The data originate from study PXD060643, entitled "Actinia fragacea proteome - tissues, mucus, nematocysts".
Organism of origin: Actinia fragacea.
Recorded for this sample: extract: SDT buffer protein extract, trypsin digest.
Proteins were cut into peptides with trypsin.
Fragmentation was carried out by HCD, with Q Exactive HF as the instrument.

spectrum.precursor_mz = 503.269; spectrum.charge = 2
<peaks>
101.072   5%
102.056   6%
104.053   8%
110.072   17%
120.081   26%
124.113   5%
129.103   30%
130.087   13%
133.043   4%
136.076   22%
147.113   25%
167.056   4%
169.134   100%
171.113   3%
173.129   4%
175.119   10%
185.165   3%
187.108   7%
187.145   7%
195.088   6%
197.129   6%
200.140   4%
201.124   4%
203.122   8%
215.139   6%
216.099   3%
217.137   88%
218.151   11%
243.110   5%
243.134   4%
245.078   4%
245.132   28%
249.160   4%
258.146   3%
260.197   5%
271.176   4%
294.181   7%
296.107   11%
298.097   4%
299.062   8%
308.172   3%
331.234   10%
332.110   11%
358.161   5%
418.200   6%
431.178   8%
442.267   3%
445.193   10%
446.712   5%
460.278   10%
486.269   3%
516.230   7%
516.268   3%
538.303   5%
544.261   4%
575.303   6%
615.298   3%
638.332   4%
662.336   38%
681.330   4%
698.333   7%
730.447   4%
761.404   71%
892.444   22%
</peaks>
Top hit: LMVSDELAK
ID confidence: 99%
Calculated mass: 1004.5212 Da | From protein: Spectrin alpha chain, non-erythrocytic 1-like (LOC116308157, A0A6P8J9G7) | Position in protein: 386-394 | Termini: one end was not made by the enzyme | Residues the ladder does not order: none
Peaks accounted for: {"147.11": "y1", "218.15": "y2", "331.23": "y3", "460.28": "y4", "575.30": "y5", "662.34": "y6", "761.40": "y7", "892.44": "y8", "245.13": "b2", "129.10": "y1-H2O", "130.09": "y1-NH3", "200.14": "y2-H2O", "201.12": "y2-NH3", "442.27": "y4-H2O", "217.14": "a2", "187.11": "int VS", "215.14": "int EL-CO", "243.13": "int EL", "245.08": "int DE", "332.11": "int SDE", "358.16": "int DEL", "431.18": "int VSDE", "445.19": "int SDEL", "102.06": "imm E", "104.05": "imm M"}